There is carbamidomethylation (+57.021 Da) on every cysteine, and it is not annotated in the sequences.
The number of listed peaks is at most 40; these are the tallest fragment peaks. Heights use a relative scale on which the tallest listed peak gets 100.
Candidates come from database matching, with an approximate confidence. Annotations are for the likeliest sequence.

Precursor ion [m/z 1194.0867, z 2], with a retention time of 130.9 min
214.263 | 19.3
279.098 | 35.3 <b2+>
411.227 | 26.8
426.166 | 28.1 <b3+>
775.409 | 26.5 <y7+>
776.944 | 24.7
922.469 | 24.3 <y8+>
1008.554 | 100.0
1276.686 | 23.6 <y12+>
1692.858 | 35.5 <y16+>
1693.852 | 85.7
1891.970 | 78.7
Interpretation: YDFAPTPFGDALAVFSDEGIVR
Probability correct: 90%
Elemental formula: C111H159N25O34
Monoisotopic mass: 2386.1481 Da
Error: +4.5 ppm
Matched intensity: 34%
Cleavages seen: 6 of 21
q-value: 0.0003
Residues the ladder does not order: Y1-D2, A4-T6, P7-D10, A11-V14, S16-R22

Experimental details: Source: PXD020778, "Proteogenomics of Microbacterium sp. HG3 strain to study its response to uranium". The specimen is from Microbacterium sp. Conditions of this sample: strain: HG3. Cleavage enzyme: trypsin. Measurements were performed with Q Exactive HF as the instrument.